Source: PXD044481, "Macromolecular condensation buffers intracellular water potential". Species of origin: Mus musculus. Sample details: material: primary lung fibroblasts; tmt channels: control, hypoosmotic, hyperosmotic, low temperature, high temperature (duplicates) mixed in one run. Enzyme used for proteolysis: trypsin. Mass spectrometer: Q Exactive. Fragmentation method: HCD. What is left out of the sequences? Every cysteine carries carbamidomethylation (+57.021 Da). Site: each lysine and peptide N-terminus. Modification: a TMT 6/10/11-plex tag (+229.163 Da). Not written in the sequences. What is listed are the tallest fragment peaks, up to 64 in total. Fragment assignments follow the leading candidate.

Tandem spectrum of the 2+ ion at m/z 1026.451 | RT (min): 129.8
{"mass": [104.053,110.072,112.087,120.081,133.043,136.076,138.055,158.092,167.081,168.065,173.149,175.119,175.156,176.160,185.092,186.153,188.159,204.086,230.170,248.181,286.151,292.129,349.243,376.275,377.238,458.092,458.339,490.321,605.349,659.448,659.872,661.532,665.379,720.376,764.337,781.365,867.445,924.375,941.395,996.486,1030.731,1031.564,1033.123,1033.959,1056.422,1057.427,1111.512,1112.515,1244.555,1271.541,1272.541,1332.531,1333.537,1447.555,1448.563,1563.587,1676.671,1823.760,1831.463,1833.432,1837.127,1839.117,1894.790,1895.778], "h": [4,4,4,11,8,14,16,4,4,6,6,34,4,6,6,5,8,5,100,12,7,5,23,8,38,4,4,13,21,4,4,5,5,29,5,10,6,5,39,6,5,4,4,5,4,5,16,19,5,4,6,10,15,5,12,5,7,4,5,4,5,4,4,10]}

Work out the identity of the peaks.
| m/z | ion |
|---|---|
| 175.12 | y1 |
| 781.37 | y6 |
| 941.40 | y7 |
| 1056.42 | y8 |
| 1332.53 | y10 |
| 1447.56 | y11 |
| 377.24 | b1 |
| 490.32 | b2 |
| 605.35 | b3 |
| 720.38 | b4 |
| 867.45 | b5 |
| 996.49 | b6 |
| 1111.51 | b7 |
| 1271.54 | b8 |
| 158.09 | y1-NH3 |
| 286.15 | y2-NH3 |
| 764.34 | y6-NH3 |
| 924.38 | y7-NH3 |
| 349.24 | a1 |
| 167.08 | int PS-H2O |
| 185.09 | int PS |
| 292.13 | int YQ |
| 104.05 | immonium M |
| 112.09 | immonium R-NH3 |
| 120.08 | immonium F |
| 133.04 | immonium C(cam) |
| 136.08 | immonium Y |
| 230.17 | whole tag |
| 1057.43 | y8 isotope |
| 1112.52 | b7 isotope |
| 1272.54 | b8 isotope |
| 1333.54 | y10 isotope |

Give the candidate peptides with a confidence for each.
FLDDFEDCPSMYQR [99%]

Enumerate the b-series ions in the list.
b1, b2, b3, b4, b5, b6, b7 and b8.

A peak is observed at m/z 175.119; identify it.
The ion y1 gives the peak at m/z 175.119; it corresponds to the last residue (R), charge 1+.

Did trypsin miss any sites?
Count: 0.

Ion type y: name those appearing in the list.
y1, y6, y7, y8, y10 and y11.